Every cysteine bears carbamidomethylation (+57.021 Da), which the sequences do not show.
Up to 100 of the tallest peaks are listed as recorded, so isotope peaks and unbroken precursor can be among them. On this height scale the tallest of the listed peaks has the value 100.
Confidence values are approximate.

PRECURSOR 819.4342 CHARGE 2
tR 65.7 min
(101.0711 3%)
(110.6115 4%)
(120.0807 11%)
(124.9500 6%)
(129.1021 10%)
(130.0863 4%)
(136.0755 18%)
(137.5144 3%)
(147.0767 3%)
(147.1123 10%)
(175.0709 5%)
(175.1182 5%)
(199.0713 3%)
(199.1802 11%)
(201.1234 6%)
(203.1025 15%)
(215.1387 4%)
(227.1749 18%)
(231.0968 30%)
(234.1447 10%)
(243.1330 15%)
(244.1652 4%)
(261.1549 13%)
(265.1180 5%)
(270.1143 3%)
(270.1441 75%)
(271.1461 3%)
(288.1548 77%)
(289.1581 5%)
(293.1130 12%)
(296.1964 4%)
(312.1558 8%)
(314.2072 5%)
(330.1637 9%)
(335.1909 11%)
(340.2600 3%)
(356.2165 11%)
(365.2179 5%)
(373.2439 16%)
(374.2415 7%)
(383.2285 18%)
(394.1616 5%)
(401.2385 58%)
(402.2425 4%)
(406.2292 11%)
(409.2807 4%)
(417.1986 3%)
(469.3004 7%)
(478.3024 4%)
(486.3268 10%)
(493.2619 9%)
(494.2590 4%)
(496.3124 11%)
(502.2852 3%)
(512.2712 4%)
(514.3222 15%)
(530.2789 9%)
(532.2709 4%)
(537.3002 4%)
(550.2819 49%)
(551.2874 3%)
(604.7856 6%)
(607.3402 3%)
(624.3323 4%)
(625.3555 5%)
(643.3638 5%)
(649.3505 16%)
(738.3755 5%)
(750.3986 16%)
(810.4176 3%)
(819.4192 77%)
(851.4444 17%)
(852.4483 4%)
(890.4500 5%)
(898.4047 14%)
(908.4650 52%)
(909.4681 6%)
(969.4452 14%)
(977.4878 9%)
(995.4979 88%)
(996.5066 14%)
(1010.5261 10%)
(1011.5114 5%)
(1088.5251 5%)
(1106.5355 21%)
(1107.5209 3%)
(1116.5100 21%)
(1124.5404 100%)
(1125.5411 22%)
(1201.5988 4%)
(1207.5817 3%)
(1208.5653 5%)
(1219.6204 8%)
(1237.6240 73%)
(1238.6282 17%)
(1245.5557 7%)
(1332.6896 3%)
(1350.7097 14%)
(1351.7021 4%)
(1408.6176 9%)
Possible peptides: {"SSLLLESGTTVGSATSK": 0.99}
Modifications: none
Elemental formula: C68H120N18O28
Theoretical neutral mass: 1636.8519 Da
Precursor error: +1.2 ppm
Backbone bonds with an ion: 15 of 16
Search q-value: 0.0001
Observed mass: 1636.854 Da
Order not shown by the fragments: none
Peak assignments:
129.1021 → y1-H2O
130.0863 → y1-NH3
147.0767 → a2
147.1123 → y1
175.0709 → b2
199.1802 → internal LL-CO
201.1234 → internal SL
203.1025 → internal TT
215.1387 → internal LE-CO
227.1749 → internal LL
234.1447 → y2
243.1330 → internal LE
270.1441 → b3-H2O
271.1461 → b3-H2O iso1
288.1548 → b3
289.1581 → b3 iso1
296.1964 → internal SLL-H2O
312.1558 → internal LES-H2O
314.2072 → internal SLL
330.1637 → internal LES
335.1909 → y3
340.2600 → internal LLL
356.2165 → internal LLE
373.2439 → a4
383.2285 → b4-H2O
401.2385 → b4
402.2425 → b4 iso1
406.2292 → y4
469.3004 → internal LLLE
486.3268 → a5
493.2619 → y5
496.3124 → b5-H2O
514.3222 → b5
532.2709 → y6-H2O
550.2819 → y6
551.2874 → y6 iso1
625.3555 → b6-H2O
643.3638 → b6
649.3505 → y7
750.3986 → y8
851.4444 → y9
852.4483 → y9 iso1
890.4500 → y10-H2O
908.4650 → y10
909.4681 → y10 iso1
977.4878 → y11-H2O
995.4979 → y11
996.5066 → y11 iso1
1106.5355 → y12-H2O
1107.5209 → y12-NH3
1124.5404 → y12
1125.5411 → y12 iso1
1219.6204 → y13-H2O
1237.6240 → y13
1238.6282 → y13 iso1
1332.6896 → y14-H2O
1350.7097 → y14
1351.7021 → y14 iso1
Likely interfering peptide: TEYEFACNSYINK/2 at m/z 819.85, with b2 231.0968, y2 261.1549, y3 374.2415, b3 394.1616, y4 537.3002, y5 624.3323, y6 738.3755, y7 898.4047, y8 969.4452, y9 1116.5100, y10 1245.5557, y11 1408.6176

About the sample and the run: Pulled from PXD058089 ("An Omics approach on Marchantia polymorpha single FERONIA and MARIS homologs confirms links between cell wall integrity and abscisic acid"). The sample is from Marchantia polymorpha. The sample: run type: fraction series; material: thallus with rhizoids; pooled conditions: Tak-1, Tak-2, Mpfer-1, Mpmri-1; extract: strong cation exchange fractionation; fraction: SCX fraction 5. The sample was digested using trypsin. Fragment spectra were generated by HCD and measured on Q Exactive Plus.